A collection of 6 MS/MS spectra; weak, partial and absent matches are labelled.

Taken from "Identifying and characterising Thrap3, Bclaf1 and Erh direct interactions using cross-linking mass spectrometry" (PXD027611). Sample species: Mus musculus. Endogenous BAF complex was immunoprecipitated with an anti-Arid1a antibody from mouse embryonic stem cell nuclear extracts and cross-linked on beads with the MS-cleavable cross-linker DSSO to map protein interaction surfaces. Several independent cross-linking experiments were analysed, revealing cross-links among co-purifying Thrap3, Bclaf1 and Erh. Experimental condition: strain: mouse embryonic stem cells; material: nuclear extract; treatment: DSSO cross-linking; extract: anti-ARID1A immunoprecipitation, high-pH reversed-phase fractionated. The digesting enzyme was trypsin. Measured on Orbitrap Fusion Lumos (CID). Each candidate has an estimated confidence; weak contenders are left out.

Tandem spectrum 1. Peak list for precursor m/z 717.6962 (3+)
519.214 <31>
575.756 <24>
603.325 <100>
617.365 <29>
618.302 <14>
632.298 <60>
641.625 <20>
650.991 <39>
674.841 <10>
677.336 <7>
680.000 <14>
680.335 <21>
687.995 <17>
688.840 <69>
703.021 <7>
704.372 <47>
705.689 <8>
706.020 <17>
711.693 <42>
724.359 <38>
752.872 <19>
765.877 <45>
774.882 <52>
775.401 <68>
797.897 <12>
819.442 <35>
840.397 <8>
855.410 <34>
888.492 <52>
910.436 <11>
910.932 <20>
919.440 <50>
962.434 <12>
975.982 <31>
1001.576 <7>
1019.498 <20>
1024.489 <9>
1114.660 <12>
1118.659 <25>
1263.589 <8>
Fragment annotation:
603.325,y_5
704.372,y_6 +T
775.401,y_7 +A
888.492,y_8 +L
1001.576,y_9 +I
1114.660,y_10 +L
855.410,y_15 2+
919.440,y_16 2+ +Q
975.982,y_17 2+ +I
650.991,y_17 3+
1019.498,y_18 2+ +S
680.000,y_18 3+
1263.589,b_11
910.436,y_16-H2O 2+
910.932,y_16-NH3 2+
711.693,precursor-H2O 3+
680.335,y_18 3+ M+1
Top hit: LSIQDNNVDLILATPPFSR, carrying a calcium ion in place of two protons (+37.947 Da) at an undetermined site
P(correct): 90%
Competing matches: none found
Observed mass: 2150.067 Da

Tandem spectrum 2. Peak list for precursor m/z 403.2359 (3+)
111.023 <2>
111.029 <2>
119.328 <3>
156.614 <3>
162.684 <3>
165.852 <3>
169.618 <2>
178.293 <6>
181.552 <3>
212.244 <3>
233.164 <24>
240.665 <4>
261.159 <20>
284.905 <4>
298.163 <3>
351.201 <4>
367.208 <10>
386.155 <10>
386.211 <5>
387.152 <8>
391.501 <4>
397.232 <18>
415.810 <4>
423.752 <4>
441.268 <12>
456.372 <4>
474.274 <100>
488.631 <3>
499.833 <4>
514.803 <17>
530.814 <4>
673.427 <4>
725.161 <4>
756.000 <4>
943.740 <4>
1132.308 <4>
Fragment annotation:
367.208,y_6 2+
423.752,y_7 2+ +L
474.274,y_8 2+ +T
530.814,y_9 2+ +I
261.159,b_2 +FI
233.164,a_2
397.232,precursor-H2O 3+
Top hit: FITLPHVQPR
P(correct): 65%
Competing matches: none of these 35%
Observed mass: 1206.686 Da

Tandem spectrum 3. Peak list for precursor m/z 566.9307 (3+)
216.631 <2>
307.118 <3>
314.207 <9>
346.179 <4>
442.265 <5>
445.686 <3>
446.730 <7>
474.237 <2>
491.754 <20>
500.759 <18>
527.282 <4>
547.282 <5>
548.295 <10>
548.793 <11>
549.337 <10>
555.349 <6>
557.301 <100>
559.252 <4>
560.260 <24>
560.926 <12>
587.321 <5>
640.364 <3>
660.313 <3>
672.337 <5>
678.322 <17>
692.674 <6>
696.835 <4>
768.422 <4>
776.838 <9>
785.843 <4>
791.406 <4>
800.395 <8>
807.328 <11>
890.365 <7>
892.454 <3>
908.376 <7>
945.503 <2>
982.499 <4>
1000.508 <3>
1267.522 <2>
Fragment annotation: no assignments
Top hit: none found
Observed mass: 1697.770 Da

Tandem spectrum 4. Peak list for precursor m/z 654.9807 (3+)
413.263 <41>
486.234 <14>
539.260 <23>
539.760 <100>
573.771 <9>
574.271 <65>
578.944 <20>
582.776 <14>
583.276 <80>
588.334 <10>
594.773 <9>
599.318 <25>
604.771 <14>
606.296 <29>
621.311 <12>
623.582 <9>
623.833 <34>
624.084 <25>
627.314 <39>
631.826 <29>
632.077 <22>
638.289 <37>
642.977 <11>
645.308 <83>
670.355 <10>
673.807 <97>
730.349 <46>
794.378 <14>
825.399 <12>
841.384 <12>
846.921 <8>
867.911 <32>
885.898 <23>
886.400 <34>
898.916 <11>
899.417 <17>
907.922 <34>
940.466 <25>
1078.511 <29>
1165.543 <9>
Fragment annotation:
594.773,y_10 2+
638.289,y_11 2+ +S
673.807,y_12 2+ +A
730.349,y_13 2+ +I
794.378,y_14 2+ +Q
867.911,y_15 2+ +F
578.944,y_15 3+
486.234,b_4-H2O
599.318,b_5-H2O
670.355,b_6-H2O
Top hit: EVFQIASNDHDAAINRY
P(correct): 90%
Competing matches: none found
Modified residues: none
Matched intensity: 26%
Cleavages seen: 6 of 16
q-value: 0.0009
Observed mass: 1961.920 Da

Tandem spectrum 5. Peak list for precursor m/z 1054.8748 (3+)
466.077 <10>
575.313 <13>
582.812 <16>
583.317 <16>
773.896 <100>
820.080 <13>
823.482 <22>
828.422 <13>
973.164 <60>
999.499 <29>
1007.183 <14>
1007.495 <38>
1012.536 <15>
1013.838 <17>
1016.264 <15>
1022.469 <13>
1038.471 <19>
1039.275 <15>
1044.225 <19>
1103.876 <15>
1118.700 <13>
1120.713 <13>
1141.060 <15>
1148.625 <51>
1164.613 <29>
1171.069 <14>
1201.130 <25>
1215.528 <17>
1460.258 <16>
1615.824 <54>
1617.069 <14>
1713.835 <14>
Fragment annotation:
823.482,y_8
1148.625,y_11 +PPM
773.896,y_15 2+
1141.060,y_23 2+
973.164,y_30 3+
1615.824,b_17
1007.495,b_21 2+
Top hit: MIPAVAANIHPTGSGPTPPGM[Oxidation]PPMPGNILGPR as its M+1 isotope
P(correct): 35%
Competing matches: MIPAVAANIHPTGSGPTPPGMPPM[Oxidation]PGNILGPR as its M+1 isotope 25%; none of these 40%
Too few site-determining ions to place the modification firmly.
Observed mass: 3161.603 Da (M+1 peak)

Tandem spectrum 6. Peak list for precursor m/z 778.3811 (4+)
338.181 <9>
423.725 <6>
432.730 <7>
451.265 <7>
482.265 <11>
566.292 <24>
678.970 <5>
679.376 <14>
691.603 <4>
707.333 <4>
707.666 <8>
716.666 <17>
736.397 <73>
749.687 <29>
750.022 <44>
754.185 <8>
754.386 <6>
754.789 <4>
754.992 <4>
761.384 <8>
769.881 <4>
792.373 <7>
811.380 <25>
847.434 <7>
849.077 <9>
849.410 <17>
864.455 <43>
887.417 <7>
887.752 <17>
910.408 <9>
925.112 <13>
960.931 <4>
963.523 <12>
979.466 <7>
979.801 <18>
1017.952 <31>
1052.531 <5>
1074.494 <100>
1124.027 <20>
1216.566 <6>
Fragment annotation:
338.181,y_2 +YR
451.265,y_3 +L
566.292,y_4 +D
679.376,y_5 +L
736.397,y_6 +G
864.455,y_7 +Q
432.730,y_7 2+
963.523,y_8 +V
482.265,y_8 2+
910.408,b_15 2+
960.931,b_16 2+ +T
1017.952,b_18 2+ +GG
678.970,b_18 3+
1074.494,b_19 2+ +I
716.666,b_19 3+
1124.027,b_20 2+ +V
749.687,b_20 3+
792.373,b_21 3+ +Q
1216.566,b_22 2+ +G
811.380,b_22 3+
849.077,b_23 3+ +L
887.417,b_24 3+ +D
925.112,b_25 3+ +L
979.466,b_26 3+ +Y
847.434,y_7-NH3
423.725,y_7-H2O 2+
750.022,b_20 3+ M+1
849.410,b_23 3+ M+1
887.752,b_24 3+ M+1
979.801,b_26 3+ M+1
Top hit: MFQHIEESFSEHLGFTGGIVQGLDLYR
P(correct): 90%
Competing matches: none found
Modified residues: none
Matched intensity: 92%
Cleavages seen: 11 of 26
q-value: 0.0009
Observed mass: 3109.495 Da